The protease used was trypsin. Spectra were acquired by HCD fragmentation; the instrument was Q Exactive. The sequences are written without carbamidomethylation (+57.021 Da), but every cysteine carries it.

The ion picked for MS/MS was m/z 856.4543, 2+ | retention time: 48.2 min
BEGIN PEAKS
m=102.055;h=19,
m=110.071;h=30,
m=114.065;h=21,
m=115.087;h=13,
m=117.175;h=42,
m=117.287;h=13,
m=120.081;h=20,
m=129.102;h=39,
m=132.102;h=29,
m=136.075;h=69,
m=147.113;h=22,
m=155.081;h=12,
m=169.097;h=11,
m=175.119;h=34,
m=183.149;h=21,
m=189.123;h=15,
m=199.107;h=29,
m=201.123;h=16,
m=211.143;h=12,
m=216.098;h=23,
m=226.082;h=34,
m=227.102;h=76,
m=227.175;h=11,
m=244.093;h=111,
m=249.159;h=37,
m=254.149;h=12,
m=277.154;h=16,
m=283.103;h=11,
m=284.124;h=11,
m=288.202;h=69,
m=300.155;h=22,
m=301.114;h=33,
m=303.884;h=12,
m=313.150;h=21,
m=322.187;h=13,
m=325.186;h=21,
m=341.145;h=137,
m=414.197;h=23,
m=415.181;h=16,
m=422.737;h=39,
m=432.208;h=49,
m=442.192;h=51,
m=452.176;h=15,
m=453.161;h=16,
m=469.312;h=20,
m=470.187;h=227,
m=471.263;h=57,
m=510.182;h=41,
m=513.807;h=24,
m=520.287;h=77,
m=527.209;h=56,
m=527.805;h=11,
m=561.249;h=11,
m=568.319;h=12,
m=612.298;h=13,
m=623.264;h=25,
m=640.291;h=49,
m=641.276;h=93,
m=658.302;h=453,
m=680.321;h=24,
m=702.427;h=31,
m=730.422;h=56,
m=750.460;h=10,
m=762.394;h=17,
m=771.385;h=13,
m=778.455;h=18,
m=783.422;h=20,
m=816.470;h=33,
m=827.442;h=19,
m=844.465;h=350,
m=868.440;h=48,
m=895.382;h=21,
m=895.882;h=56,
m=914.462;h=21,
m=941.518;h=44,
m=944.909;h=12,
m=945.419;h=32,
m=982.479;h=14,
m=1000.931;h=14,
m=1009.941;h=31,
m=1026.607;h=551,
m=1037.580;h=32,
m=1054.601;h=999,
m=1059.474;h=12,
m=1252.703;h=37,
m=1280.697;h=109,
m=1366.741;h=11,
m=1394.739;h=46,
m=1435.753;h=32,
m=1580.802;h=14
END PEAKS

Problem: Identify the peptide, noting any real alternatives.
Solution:
* YLSRPLNPLPENEGI [firm]

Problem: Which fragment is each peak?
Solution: immonium E = 102.055, y1 = 132.102, immonium Y = 136.075, int PL-CO = 183.149, y2 = 189.123, int PE-CO = 199.107, int LS = 201.123, int PL = 211.143, int EN-CO = 216.098, int EN-H2O = 226.082, int PE = 227.102, int EN = 244.093, a2 = 249.159, b2 = 277.154, int NEG-H2O = 283.103, y3-H2O = 300.155, int NEG = 301.114, int PLN = 325.186, int PEN = 341.145, y4-H2O = 414.197, y4-NH3 = 415.181, b7²⁺ = 422.737, y4 = 432.208, int PENE = 470.187, b8²⁺ = 471.263, b4 = 520.287, int PENEG = 527.209, b9²⁺ = 527.805, y5 = 561.249, y6-H2O = 640.291, y6-NH3 = 641.276, y6 = 658.302, int PLPENE = 680.321, a6 = 702.427, b6 = 730.422, b13²⁺ = 762.394, y7 = 771.385, a7 = 816.470, b7-NH3 = 827.442, b7 = 844.465, y8 = 868.440, b8 = 941.518, y9 = 982.479, a9 = 1026.607, b9-NH3 = 1037.580, b9 = 1054.601, a11 = 1252.703, b11 = 1280.697, a12 = 1366.741, b12 = 1394.739, y13 = 1435.753, b14 = 1580.802

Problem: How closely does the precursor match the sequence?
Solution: Calculated m/z: 856.4543; error: 0.0 ppm.

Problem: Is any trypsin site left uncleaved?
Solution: No site was missed.

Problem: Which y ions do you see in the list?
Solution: y1, y2, y4, y5, y6, y7, y8, y9 and y13.